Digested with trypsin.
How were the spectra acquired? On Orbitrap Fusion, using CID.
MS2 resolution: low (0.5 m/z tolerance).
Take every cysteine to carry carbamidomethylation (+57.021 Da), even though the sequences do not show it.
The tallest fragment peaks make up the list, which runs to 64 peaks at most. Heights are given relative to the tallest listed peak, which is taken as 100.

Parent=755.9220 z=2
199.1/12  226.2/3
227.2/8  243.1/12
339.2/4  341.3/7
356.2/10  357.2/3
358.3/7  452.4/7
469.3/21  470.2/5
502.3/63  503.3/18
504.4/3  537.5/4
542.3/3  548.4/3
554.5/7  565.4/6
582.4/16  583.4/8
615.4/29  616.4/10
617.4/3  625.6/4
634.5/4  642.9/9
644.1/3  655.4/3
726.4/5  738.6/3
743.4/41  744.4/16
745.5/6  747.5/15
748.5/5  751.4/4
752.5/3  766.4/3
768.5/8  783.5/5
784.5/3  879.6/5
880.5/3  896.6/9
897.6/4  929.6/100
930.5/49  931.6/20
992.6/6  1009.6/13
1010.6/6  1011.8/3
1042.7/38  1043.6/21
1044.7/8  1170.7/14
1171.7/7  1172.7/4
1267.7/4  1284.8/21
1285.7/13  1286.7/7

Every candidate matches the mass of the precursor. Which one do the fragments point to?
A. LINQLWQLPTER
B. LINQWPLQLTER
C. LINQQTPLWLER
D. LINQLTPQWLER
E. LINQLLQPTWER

Choice A (LINQLWQLPTER). Ion types: b and y; matched: 15 for A, 9 for B, 7 for C, 9 for D and 9 for E.

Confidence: high, 99%
Annotated peaks:
199.1 → a2
227.2 → b2
341.3 → b3
452.4 → b4-NH3
469.3 → b4
470.2 → b4 M+1
502.3 → y4
503.3 → y4 M+1
554.5 → a5
565.4 → b5-NH3
582.4 → b5
583.4 → b5 M+1
615.4 → y5
616.4 → y5 M+1
642.9 → y10^2+
726.4 → y6-NH3
743.4 → y6
744.4 → y6 M+1
751.4 → b6-NH3
768.5 → b6
879.6 → b7-NH3
880.5 → b7-NH3 M+1
896.6 → b7
897.6 → b7 M+1
929.6 → y7
930.5 → y7 M+1
992.6 → b8-NH3
1009.6 → b8
1010.6 → b8 M+1
1042.7 → y8
1043.6 → y8 M+1
1170.7 → y9
1171.7 → y9 M+1
1267.7 → y10-NH3
1284.8 → y10
1285.7 → y10 M+1